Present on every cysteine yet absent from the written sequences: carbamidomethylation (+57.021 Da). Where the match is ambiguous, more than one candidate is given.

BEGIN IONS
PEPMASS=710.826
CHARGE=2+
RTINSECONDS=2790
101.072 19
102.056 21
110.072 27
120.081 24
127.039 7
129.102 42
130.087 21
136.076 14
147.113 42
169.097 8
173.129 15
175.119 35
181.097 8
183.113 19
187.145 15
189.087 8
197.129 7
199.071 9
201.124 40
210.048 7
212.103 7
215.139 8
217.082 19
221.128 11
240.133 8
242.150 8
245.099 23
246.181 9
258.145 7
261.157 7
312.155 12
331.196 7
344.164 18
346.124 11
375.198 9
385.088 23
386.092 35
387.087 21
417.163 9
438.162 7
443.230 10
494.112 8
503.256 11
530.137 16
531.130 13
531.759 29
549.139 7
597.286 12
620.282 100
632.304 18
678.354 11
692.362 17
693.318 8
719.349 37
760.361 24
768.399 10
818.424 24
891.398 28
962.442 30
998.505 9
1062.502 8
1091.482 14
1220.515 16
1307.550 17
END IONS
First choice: ISEEAMQEQAER, near certain
Chemical formula: C56H93N17O24S
Calculated monoisotopic mass: 1419.6300 Da
Intensity explained: 31%
Bonds covered: 10 of 11
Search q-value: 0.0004
From protein: Cytochrome c oxidase assembly factor 7 homolog (coa-7, Q23450)
Order not shown by the fragments: A10-E11
Annotation:
y1 +R 175.119
y3 +AE 375.198
y4 +Q 503.256
y5 +E 632.304
y6 +Q 760.361
y7 +M 891.398
y8 +A 962.442
y9 +E 1091.482
y10 +E 1220.515
y11 +S 1307.550
b2 +IS 201.124
b2-H2O 183.113
b3-H2O 312.155
a2 173.129
internal SEE 346.124
internal SEEA 417.163
imm. Q 101.072
imm. E 102.056

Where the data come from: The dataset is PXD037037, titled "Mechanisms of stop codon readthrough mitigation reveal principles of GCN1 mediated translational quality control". Organisms in this study: Caenorhabditis elegans and Homo sapiens. The proteins had been digested by trypsin. The mass spectrometer used was Q Exactive HF, with HCD as the fragmentation method.